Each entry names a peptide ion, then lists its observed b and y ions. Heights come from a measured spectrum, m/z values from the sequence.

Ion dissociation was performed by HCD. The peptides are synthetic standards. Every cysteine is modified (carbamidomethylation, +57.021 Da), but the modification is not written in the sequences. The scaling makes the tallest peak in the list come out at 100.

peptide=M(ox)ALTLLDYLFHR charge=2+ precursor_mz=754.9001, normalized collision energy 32
[175.119, 24] y1+
[219.080, 85] b2+
[312.178, 20] y2+
[332.164, 71] b3+
[425.714, 1] y6++
[433.212, 22] b4+
[459.246, 27] y3+
[538.798, 5] y8++
[546.296, 7] b5+
[572.330, 16] y4+
[589.322, 5] y9++
[645.864, 4] y10++
[659.380, 2] b6+
[681.382, 2] y11++
[735.394, 61] y5+
[774.407, 2] b7+
[850.421, 71] y6+
[937.470, 1] b8+
[963.505, 87] y7+
[1076.589, 61] y8+
[1177.636, 100] y9+
[1290.720, 30] y10+
[1334.681, 1] b11+
[1361.758, 6] y11+

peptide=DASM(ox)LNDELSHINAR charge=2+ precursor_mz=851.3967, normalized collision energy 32
[175.119, 33] y1+
[187.071, 27] b2+
[246.156, 19] y2+
[274.103, 39] b3+
[360.199, 72] y3+
[421.139, 28] b4+
[473.283, 54] y4+
[534.223, 12] b5+
[584.789, 8] y10++
[610.342, 53] y5+
[641.331, 6] y11++
[697.374, 100] y6+
[758.365, 21] y13++
[810.458, 52] y7+
[939.501, 62] y8+
[1054.528, 69] y9+
[1168.571, 99] y10+
[1281.655, 46] y11+

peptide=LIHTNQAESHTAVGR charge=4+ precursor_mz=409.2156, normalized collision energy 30
[175.119, 26] y1+
[232.140, 25] y2+
[290.166, 13] b5++
[320.680, 53] y6++
[331.209, 34] y3+
[364.196, 67] y7++
[364.234, 12] b3+
[402.246, 62] y4+
[428.717, 48] y8++
[464.236, 73] y9++
[469.896, 19] y13+++
[503.294, 100] y5+
[528.265, 13] y10++
[579.325, 18] b5+
[640.353, 15] y6+
[707.383, 15] b6+
[727.385, 21] y7+

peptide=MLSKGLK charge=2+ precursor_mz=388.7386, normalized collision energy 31
[147.113, 23] y1+
[245.132, 12] b2+
[259.144, 1] b5++
[260.197, 6] y2+
[266.676, 2] y5++
[317.218, 37] y3+
[323.218, 9] y6++
[332.164, 1] b3+
[445.313, 11] y4+
[460.259, 9] b4+
[517.280, 2] b5+
[532.345, 100] y5+
[630.364, 2] b6+
[645.429, 70] y6+